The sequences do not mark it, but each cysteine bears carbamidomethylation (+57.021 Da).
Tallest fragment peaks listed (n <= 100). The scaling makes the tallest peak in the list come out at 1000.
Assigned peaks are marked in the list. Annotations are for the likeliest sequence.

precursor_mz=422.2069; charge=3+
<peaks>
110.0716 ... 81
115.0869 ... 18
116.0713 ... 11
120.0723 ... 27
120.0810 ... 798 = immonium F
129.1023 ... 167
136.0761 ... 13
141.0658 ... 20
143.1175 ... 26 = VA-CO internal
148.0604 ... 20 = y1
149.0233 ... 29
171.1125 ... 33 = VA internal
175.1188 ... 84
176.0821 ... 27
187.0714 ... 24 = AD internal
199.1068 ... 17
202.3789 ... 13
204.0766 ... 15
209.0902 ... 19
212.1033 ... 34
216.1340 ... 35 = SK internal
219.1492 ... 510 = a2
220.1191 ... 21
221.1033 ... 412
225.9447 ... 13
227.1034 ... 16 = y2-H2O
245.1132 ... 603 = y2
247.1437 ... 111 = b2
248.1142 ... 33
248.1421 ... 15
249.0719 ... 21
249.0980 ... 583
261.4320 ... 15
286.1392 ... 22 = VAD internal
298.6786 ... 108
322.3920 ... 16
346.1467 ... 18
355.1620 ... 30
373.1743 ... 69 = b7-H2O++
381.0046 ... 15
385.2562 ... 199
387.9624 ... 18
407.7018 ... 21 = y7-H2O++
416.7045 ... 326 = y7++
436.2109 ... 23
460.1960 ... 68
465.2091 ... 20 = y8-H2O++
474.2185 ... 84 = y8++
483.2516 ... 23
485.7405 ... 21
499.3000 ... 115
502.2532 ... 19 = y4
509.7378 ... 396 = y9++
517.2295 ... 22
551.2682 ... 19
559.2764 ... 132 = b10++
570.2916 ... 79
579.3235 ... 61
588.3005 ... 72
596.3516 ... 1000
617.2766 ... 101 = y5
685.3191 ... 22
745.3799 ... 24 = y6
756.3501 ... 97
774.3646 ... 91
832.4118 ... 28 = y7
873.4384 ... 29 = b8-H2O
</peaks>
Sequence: FVADSKDKEPE
Probability correct: 99%
Other contenders: nothing close
Mods: none
Precursor error: +0.5 ppm
Share of listed intensity explained: 48%
Bond coverage: 8 of 10
Protein: Platelet-activating factor acetylhydrolase IB subunit alpha1 (PAFAH1B3, Q15102)
Location: 30-40
Protein's organism: Homo sapiens
Precursor neutral mass: 1263.599 Da

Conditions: Material from Homo sapiens was analysed. Fragmentation method: HCD.